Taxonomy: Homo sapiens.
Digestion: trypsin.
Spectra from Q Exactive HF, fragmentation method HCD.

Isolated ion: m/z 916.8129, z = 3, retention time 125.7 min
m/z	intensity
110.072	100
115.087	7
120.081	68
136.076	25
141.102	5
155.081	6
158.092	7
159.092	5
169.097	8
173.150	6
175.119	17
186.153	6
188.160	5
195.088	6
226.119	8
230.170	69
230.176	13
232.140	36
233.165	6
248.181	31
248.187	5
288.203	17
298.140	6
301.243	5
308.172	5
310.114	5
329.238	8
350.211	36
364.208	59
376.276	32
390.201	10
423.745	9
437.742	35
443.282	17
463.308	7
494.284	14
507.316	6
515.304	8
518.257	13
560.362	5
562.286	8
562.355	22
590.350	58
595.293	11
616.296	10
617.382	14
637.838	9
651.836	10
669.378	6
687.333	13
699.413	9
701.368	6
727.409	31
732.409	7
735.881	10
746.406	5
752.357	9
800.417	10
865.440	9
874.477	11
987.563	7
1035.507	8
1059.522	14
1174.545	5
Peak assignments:
ion	m/z
imm. H	110.072
imm. F	120.081
imm. Y	136.076
y1-NH3	158.092
y1	175.119
int GH	195.088
intact tag	230.170
y2	232.140
a1	301.243
int GHL	308.172
int DGH	310.114
b1	329.238
b4 2+	364.208
b5 2+	437.742
b2	443.282
b6 2+	494.284
a3	562.355
b3	590.350
a4	699.413
b4	727.409
y6	752.357
y7	865.440
b5	874.477
b6	987.563
y9	1059.522
y10	1174.545
Leading candidate: [TMT6plex]-VNFHFILFNNVDGHLYELDGR
Match probability: 99%
Modified residues: a TMT 6/10/11-plex tag on the N-terminus; Calculated mass: 2747.4023 Da; Error: +5.3 ppm; Bond coverage: 12 of 20; Protein's organism: Homo sapiens; Measured neutral mass: 2747.417 Da; Order not shown by the fragments: L7-V11, G13-H14, Y16-D19